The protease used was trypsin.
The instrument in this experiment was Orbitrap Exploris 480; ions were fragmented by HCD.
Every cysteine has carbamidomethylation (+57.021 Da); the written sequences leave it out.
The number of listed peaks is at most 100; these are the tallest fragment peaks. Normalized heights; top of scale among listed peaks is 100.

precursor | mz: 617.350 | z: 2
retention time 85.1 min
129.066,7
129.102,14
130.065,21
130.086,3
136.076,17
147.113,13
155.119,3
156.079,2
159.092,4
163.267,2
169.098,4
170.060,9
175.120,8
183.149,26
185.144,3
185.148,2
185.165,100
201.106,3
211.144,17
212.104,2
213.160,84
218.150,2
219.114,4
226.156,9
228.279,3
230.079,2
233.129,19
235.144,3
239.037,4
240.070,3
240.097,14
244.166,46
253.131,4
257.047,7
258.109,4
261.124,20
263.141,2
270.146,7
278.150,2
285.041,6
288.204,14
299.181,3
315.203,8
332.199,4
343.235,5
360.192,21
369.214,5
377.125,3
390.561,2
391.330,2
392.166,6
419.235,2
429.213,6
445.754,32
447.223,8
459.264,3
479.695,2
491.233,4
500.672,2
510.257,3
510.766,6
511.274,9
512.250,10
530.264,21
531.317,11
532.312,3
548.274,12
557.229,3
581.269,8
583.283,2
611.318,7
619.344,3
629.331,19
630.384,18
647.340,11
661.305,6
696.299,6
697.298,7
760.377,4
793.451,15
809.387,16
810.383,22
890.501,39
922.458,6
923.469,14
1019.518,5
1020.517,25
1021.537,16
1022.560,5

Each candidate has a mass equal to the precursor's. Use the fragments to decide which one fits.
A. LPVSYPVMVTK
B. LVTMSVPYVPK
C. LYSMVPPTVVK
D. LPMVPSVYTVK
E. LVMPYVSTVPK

Answer: E (LVMPYVSTVPK).

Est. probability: 99%
Explained peaks: [(129.102, "y1-H2O"), (130.086, "y1-NH3"), (136.076, "Y immonium"), (147.113, "y1"), (185.165, "a2"), (213.160, "b2"), (226.156, "y2-H2O"), (233.129, "int. PY-CO"), (235.144, "int. YV-CO"), (244.166, "y2"), (261.124, "int. PY"), (263.141, "int. YV"), (343.235, "y3"), (360.192, "int. PYV"), (392.166, "int. MPY"), (445.754, "y8++"), (447.223, "int. PYVS"), (491.233, "int. VMPY"), (511.274, "y9++"), (531.317, "y5"), (548.274, "int. PYVST"), (630.384, "y6"), (647.340, "int. PYVSTV"), (793.451, "y7"), (890.501, "y8"), (1021.537, "y9")]